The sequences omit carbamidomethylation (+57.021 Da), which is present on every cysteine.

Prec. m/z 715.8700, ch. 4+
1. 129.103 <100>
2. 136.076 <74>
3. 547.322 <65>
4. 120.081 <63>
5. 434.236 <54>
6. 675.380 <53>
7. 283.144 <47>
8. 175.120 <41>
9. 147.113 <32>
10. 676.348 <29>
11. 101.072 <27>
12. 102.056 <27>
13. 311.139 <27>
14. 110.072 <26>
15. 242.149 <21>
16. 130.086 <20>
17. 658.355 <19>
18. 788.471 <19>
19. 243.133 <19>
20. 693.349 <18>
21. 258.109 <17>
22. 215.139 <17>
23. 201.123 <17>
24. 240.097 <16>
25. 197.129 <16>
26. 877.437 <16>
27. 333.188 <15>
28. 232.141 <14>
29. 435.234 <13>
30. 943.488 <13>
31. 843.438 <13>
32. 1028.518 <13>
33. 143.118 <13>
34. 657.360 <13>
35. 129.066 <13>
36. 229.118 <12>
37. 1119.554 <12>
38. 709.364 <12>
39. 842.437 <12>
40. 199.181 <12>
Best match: KKEVNQDILENTSSVEQ[Deamidated]ELQITTGR
Reliability: 55%
Alternative assignments: KKEVNQDILENTSSVEQELQITTGR with an M+1 precursor [20%]; KKEVNQDILEN[Deamidated]TSSVEQELQITTGR [10%]
From protein: Protein ELYS (AHCTF1, Q8WYP5)
Residues: 1815-1839
Protein's organism: Homo sapiens
Marked peaks, assuming the first: 101.072: imm Q, 102.056: imm E, 129.103: b(2)^2, 175.120: y(1), 197.129: int(IT-H2O), 201.123: int(EV-CO), 215.139: int(IT), 229.118: int(EV), 232.141: y(2), 242.149: int(LQ), 243.133: int(LE), 333.188: y(3), 434.236: y(4), 547.322: y(5), 658.355: y(6)-NH3, 675.380: y(6), 788.471: y(7), 842.437: b(7), 843.438: b(15)^2

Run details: The sample comes from Homo sapiens. Recorded for this sample: material: peripheral blood mononuclear cells; treatment: inflammatory stimulation plus dexamethasone; extract: nuclear proteins; method: Q Exactive LC-MS/MS. Digest: trypsin. Fragmentation: HCD.